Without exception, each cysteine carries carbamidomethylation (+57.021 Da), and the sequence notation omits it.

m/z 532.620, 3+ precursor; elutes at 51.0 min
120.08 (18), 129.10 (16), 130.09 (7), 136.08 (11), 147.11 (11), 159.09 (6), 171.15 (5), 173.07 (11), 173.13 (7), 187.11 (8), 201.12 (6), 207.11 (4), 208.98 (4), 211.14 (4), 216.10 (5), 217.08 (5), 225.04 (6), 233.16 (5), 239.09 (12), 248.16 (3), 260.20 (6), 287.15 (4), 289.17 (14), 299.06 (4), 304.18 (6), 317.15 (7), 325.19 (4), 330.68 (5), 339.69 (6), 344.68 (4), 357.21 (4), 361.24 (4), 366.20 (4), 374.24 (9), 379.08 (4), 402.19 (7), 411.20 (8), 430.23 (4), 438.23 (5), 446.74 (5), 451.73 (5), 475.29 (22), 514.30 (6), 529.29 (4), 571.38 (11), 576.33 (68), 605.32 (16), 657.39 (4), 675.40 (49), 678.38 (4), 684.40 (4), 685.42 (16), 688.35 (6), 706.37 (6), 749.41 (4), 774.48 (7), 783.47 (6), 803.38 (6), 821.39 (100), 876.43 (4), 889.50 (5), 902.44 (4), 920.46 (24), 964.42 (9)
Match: FRGPFTDVVTTNLK as its M+1 isotope
P(correct): 90%
Mods: none | Formula: C73H115N19O21 | Calculated mass: 1593.8515 Da | Matched intensity: 70% | Order taken from the database: F1-R2, G3-F5
Annotated peaks:
120.08: imm. F
129.10: y(1)-H2O
130.09: y(1)-NH3
147.11: y(1)
173.13: int VT-CO
201.12: int VT
216.10: int TN
217.08: int TD
260.20: y(2)
287.15: b(2)-NH3
304.18: b(2)
317.15: int TTN
344.68: b(6)-H2O(2+)
357.21: y(3)-NH3
374.24: y(3)
402.19: b(7)-H2O(2+)
411.20: b(7)(2+)
430.23: int TTNL
451.73: b(8)-H2O(2+)
475.29: y(4)
576.33: y(5)
605.32: b(5)
657.39: y(6)-H2O
675.40: y(6)
678.38: a(6)
688.35: b(6)-H2O
706.37: b(6)
774.48: y(7)
803.38: b(7)-H2O
821.39: b(7)
889.50: y(8)
902.44: b(8)-H2O
920.46: b(8)

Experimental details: The biological material was derived from Homo sapiens. Digested with trypsin. Fragmentation was carried out by HCD.